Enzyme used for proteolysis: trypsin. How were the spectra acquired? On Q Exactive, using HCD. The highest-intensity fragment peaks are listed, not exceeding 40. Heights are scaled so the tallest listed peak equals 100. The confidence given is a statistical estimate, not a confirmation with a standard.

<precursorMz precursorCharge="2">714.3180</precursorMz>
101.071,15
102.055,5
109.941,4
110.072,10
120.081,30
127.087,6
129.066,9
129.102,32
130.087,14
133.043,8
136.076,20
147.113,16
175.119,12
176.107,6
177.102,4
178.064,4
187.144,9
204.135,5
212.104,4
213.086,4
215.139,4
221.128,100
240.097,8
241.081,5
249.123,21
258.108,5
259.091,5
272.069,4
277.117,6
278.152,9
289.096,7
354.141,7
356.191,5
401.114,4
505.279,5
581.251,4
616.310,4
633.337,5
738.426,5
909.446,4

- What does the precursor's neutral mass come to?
  M = (m/z − 1.00728) × 2 = 1426.621 Da.

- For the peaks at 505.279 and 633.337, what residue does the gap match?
  Observed 128.058, residue mass 128.059, matched to glutamine (Q).

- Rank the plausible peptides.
  TFEEC[+57.0215]QQNLMK
Probability: 0.99
Not ruled out: n/a

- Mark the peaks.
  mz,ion
147.11,y1
278.15,y2
505.28,y4
633.34,y5
249.12,b2
129.10,y1-H2O
130.09,y1-NH3
616.31,y5-NH3
581.25,y9-H2O^2
221.13,a2
241.08,int. EE-H2O
259.09,int. EE
277.12,int. FE
289.10,int. C[+57.0215]Q
356.19,int. QNL
101.07,immonium Q
102.06,immonium E
120.08,immonium F
133.04,immonium C(cam)

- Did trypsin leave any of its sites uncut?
  No, none.

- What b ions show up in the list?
  b2.

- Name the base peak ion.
  Peak m/z 221.128 -> a2: the first 2 residues (TF), charge 1+, minus CO.